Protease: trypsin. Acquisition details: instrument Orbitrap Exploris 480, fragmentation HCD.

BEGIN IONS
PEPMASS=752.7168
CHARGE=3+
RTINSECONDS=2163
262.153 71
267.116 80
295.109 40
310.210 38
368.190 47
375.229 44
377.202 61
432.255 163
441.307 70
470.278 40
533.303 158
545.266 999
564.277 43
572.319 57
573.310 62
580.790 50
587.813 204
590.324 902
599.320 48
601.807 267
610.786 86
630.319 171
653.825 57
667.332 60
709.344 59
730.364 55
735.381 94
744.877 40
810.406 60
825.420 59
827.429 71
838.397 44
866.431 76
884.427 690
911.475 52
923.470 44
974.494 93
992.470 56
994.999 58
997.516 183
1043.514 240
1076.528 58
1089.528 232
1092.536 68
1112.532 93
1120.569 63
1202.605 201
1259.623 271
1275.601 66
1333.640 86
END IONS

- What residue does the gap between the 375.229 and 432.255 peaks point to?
  The separation is 57.026, consistent with glycine (G) at residue mass 57.021.

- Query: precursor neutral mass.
  The calculation (m/z − 1.00728) × 3 returns 2255.129 Da.

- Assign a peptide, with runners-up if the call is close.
  - VAPPFKEVEFDIMYGTGISR, probability 99%

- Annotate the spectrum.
  590.324,y6
884.427,y8
1259.623,b11
1043.514,y18 2+
997.516,b9
630.319,b11 2+
432.255,y4
533.303,y5
735.381,y7-H2O
1112.532,y10
267.116,int MY-CO
866.431,y8-H2O
262.153,y2
377.202,y7 2+
994.999,y17 2+
572.319,y6-H2O
599.320,int PPFKE
368.190,y7-H2O 2+
375.229,y3
295.109,int MY
470.278,int PPFK